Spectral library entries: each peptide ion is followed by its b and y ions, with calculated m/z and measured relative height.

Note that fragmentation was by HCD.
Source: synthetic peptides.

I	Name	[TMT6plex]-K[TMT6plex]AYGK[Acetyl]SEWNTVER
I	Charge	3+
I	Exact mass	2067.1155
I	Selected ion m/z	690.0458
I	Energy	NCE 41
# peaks
[175.119,999] [y1] / [294.218,290] [b1++] / [304.162,120] [y2] / [329.736,280] [b2++] / [403.230,90] [y3] / [411.268,170] [b3++] /
[439.779,150] [b4++] / [504.278,120] [y4] / [524.831,390] [b5++] / [568.347,300] [b6++] / [587.428,210] [b1] / [618.321,200] [y5] /
[632.869,719] [b7++] / [658.465,110] [b2] / [725.908,120] [b8++] / [782.930,160] [b9++] / [804.400,310] [y6] / [821.529,60] [b3] /
[833.454,40] [b10++] / [878.550,40] [b4] / [933.442,120] [y7] / [947.509,30] [b12++] / [1020.474,190] [y8] / [1048.656,50] [b5] /
[1190.580,40] [y9] / [1247.601,90] [y10] / [1264.730,70] [b7] / [1410.665,80] [y11] / [1481.702,80] [y12]
END

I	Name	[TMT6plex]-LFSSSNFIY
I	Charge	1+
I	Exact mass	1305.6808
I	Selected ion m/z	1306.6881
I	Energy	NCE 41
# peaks
[343.254,999] [b1] / [490.323,519] [b2] / [577.355,390] [b3] / [664.387,270] [b4] / [751.419,210] [b5] / [865.462,270] [b6] /
[1012.530,10] [b7]
END

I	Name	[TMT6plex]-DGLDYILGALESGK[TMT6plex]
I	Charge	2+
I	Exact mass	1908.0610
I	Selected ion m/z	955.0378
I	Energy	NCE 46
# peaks
[345.197,999] [b1] / [376.276,150] [y1] / [402.219,120] [b2] / [433.297,130] [y2] / [515.303,80] [b3] / [520.329,190] [y3] /
[630.330,819] [b4] / [649.372,90] [y4] / [762.456,50] [y5] / [793.393,270] [b5] / [833.493,30] [y6] / [890.514,70] [y7] /
[906.477,100] [b6] / [1003.599,40] [y8] / [1019.561,30] [b7] / [1076.583,40] [b8] / [1147.620,20] [b9] / [1279.746,10] [y10]
END

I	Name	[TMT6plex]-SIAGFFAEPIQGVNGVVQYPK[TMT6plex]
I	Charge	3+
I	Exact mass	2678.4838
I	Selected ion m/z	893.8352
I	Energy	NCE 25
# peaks
[376.276,333] [y1] / [473.328,833] [y2] / [636.392,333] [y3] / [764.450,500] [y4] / [863.519,500] [y5] / [1019.609,166] [y7] /
[1052.561,999] [b8] / [1262.698,333] [b10]
END

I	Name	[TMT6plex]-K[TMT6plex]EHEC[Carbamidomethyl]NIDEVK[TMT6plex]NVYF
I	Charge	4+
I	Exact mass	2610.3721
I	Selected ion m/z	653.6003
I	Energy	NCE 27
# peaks
[166.086,180] [y1] / [329.150,480] [y2] / [358.739,30] [b2++] / [381.539,30] [b5+++] / [419.553,210] [b6+++] / [427.268,50] [b3++] /
[457.248,200] [b7+++] / [491.790,50] [b4++] / [495.590,430] [b8+++] / [538.605,300] [b9+++] / [571.805,789] [b5++] / [628.827,270] [b6++] /
[685.369,190] [b7++] / [690.713,500] [b11+++] / [728.728,829] [b12+++] / [742.882,180] [b8++] / [761.751,999] [b13+++] / [807.403,240] [b9++] /
[816.105,130] [b14+++] / [856.938,30] [b10++] / [899.519,60] [y5] / [998.587,10] [y6] / [1127.630,10] [y7] / [1242.657,20] [y8]
END

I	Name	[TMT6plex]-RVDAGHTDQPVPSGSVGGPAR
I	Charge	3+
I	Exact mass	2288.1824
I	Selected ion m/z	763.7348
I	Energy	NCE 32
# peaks
[172.108,30] [y3++] / [175.119,509] [y1] / [300.687,340] [b3++] / [343.209,60] [y3] / [364.716,120] [b5++] / [386.271,120] [b1] /
[400.230,100] [y4] / [433.246,290] [b6++] / [457.252,110] [y5] / [483.770,70] [b7++] / [485.340,40] [b2] / [540.793,70] [y12++] /
[541.283,999] [b8++] / [600.367,320] [b3] / [605.312,310] [b9++] / [643.352,60] [y7] / [653.839,50] [b10++] / [671.404,70] [b4] /
[700.374,130] [y8] / [728.425,190] [b5]
END